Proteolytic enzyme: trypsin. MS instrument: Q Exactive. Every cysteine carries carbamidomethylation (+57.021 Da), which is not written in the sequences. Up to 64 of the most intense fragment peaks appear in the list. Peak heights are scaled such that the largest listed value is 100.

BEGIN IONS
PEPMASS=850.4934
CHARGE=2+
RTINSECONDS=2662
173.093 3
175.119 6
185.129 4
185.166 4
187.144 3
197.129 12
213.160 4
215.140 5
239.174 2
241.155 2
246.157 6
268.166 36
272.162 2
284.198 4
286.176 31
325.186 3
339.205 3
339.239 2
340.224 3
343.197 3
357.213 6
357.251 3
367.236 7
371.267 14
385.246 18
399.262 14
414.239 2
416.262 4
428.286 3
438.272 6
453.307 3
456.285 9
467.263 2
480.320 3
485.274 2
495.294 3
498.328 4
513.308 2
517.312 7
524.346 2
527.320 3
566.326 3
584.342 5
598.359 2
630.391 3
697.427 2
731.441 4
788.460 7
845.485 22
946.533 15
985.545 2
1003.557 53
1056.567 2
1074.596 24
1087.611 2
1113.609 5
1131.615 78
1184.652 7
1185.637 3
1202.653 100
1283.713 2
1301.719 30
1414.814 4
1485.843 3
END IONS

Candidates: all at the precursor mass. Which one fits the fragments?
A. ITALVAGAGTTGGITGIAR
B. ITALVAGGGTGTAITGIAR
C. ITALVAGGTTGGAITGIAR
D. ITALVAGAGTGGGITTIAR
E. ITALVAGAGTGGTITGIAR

ITALVAGAGTGGTITGIAR, listed as E.

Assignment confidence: 90%
Interpreted peaks: {"y14": 1202.65, "y13": 1131.62, "y11": 1003.56, "b3-H2O": 268.17, "b3": 286.18, "y15": 1301.72, "y12": 1074.60, "y9": 845.49, "TALV internal": 385.25, "y10": 946.53, "b4": 399.26, "a4": 371.27, "b2-H2O": 197.13, "y8": 788.46, "y14-H2O": 1184.65, "y5": 517.31, "y2": 246.16, "y1": 175.12, "b2": 215.14, "y13-H2O": 1113.61, "y4": 416.26, "AL internal": 185.13, "b5": 498.33, "ALV internal": 284.20, "y7": 731.44, "LV-CO internal": 185.17, "y16": 1414.81, "LV internal": 213.16, "y6": 630.39, "a2": 187.14, "y17": 1485.84, "TA internal": 173.09, "TGIA internal": 343.20, "y14-NH3": 1185.64, "b5-H2O": 480.32, "y11-H2O": 985.55, "b8": 697.43, "y15-H2O": 1283.71, "y9-H2O^2": 414.24, "GTI internal": 272.16}